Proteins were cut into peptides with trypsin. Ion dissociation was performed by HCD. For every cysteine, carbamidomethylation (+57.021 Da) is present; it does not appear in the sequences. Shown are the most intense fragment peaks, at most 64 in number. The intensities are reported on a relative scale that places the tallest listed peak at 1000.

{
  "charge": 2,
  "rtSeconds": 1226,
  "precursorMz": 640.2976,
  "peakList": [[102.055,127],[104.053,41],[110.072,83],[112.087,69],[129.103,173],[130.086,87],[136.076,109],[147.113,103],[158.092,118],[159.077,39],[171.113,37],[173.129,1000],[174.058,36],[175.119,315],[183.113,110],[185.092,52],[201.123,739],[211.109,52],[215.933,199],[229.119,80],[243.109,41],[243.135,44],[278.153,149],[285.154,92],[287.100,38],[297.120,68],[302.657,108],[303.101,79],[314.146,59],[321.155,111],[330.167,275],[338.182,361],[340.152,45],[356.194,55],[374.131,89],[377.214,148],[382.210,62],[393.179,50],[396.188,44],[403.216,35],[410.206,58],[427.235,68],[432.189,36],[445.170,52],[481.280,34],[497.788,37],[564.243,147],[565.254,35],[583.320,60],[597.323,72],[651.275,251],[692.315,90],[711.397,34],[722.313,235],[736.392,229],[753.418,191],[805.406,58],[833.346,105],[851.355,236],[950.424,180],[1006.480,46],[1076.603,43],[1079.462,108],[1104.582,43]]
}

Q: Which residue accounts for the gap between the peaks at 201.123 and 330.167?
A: The gap equals 129.044 and corresponds to glutamate (E), which has a residue mass of 129.043.

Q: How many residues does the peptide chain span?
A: 12 residues.

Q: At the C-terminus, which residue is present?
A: Lysine [K].

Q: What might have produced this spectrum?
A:
  SLEVEASGNDMK, almost certain, 99%

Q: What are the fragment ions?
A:
147.113 → y1+
278.153 → y2+
393.179 → y3+
564.243 → y5+
651.275 → y6+
722.313 → y7+
851.355 → y8+
950.424 → y9+
1079.462 → y10+
201.123 → b2+
330.167 → b3+
129.103 → y1-H2O+
130.086 → y1-NH3+
833.346 → y8-H2O+
183.113 → b2-H2O+
173.129 → a2+
159.077 → int AS
211.109 → int EV-H2O
229.119 → int EV
243.135 → int LE
287.100 → int GND
374.131 → int SGND
102.055 → Imm-E
104.053 → Imm-M